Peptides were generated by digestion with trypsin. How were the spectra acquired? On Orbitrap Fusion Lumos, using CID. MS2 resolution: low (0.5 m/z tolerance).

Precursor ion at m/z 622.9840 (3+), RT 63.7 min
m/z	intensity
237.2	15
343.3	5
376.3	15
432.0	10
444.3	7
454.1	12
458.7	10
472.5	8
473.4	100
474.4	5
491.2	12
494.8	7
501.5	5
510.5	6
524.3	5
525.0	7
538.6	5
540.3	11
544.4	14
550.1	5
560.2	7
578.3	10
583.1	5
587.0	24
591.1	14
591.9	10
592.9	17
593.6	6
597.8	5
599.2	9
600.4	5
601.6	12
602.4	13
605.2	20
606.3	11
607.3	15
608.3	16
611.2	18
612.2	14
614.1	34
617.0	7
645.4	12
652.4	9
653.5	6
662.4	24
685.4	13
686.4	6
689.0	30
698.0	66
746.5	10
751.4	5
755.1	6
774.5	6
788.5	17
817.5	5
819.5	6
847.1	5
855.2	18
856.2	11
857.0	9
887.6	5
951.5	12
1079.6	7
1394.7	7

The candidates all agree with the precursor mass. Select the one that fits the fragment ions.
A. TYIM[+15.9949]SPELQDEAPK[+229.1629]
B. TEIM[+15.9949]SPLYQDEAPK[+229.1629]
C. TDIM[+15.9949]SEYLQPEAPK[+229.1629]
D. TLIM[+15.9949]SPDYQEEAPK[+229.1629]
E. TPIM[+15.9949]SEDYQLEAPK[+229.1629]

B fits best. b and y ions with a match: 11 for A, 14 for B, 7 for C, 8 for D and 5 for E.

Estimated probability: 99%
Fragment matches: 376.3 (y1) | 473.4 (y2) | 237.2 (y2++) | 544.4 (y3) | 788.5 (y5) | 645.4 (y9++) | 491.2 (b4) | 578.3 (b5) | 951.5 (b8) | 597.8 (b10++) | 662.4 (b11++) | 1394.7 (b12) | 698.0 (b12++) | 746.5 (b13++) | 560.2 (b5-H2O) | 540.3 (y7++ or b9++) | 689.0 (y10++ or b12-H2O++) | 617.0 (parent-H2O+++) | 474.4 (y2 M+1)